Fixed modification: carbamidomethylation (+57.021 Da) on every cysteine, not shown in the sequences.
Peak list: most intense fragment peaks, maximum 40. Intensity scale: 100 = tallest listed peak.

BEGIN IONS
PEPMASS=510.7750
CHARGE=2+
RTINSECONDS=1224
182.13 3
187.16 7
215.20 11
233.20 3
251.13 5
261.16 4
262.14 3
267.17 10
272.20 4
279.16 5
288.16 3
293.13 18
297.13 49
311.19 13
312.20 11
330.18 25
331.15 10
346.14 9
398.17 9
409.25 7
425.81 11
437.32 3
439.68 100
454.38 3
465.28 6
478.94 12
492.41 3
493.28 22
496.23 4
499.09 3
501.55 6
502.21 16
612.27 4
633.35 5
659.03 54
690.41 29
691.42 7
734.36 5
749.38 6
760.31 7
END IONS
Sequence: LGCPAIHPR [near certain, 99%]
Modifications: only the fixed ones
Formula: C44H73N15O11S
Theoretical neutral mass: 1019.5335 Da
Error: +1.9 ppm
Share of listed intensity explained: 26%
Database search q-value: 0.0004
Source protein: N-acetylmuramoyl-L-alanine amidase (PGLYRP2, Q96PD5)
Location: 377-385
Species: Homo sapiens
Cleavage: one end was not made by the enzyme
Order not shown by the fragments: P8-R9
Fragment matches: {"272.20": "y2", "297.13": "y5^2+", "346.14": "y6^2+", "409.25": "y3", "425.81": "y7^2+", "454.38": "y8^2+", "499.09": "b5", "612.27": "b6", "690.41": "y6", "691.42": "y6 isotope", "749.38": "b7"}

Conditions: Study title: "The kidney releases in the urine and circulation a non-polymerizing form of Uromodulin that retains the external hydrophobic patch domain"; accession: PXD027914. Derived from Homo sapiens. Experimental condition: method: Orbitrap Fusion Lumos, chymotrypsin digest, CID. The digest was prepared with chymotrypsin. How were the ions fragmented? By CID. Fragment masses are of low resolution, good to about 0.5 m/z.